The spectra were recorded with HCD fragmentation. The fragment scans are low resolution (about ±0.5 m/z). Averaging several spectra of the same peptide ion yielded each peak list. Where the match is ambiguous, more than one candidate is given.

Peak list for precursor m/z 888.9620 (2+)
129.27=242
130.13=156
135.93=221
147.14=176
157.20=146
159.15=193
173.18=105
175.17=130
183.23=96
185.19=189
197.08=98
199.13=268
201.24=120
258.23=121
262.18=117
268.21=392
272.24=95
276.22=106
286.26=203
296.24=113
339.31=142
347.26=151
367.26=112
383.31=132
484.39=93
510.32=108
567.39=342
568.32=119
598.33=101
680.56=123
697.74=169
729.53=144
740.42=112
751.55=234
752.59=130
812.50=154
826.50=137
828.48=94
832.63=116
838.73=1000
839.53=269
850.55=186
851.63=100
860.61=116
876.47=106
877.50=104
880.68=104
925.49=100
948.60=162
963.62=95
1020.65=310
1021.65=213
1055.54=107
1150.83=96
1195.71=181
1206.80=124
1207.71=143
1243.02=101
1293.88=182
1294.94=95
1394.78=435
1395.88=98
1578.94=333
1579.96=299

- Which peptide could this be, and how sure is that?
  #1 TPPSTSWGIVAIGYAEK, probability 0.99

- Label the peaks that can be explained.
  147.14,y1 +K
276.22,y2 +E
347.26,y3 +A
510.32,y4 +Y
567.39,y5 +G
680.56,y6 +I
751.55,y7 +A
850.55,y8 +V
963.62,y9 +I
1020.65,y10 +G
1206.80,y11 +W
1293.88,y12 +S
1394.78,y13 +T
1578.94,y15 +PS
838.73,y16++ +P
199.13,b2 +TP
296.24,b3 +P
383.31,b4 +S
484.39,b5 +T
129.27,y1-H2O
258.23,y2-H2O
268.21,a3
729.53,a7
159.15,W immonium
568.32,y5 13C
752.59,y7 13C
851.63,y8 13C
1021.65,y10 13C
1294.94,y12 13C
1395.88,y13 13C
1579.96,y15 13C

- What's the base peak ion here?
  What appears at m/z 838.73 is y16++, namely the last 16 residues (PPSTSWGIVAIGYAEK), charge 2+.

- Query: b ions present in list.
  b2, b3, b4 and b5.

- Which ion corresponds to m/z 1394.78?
  mz=1394.78; ion=y13; description=the last 13 residues (TSWGIVAIGYAEK), charge 1+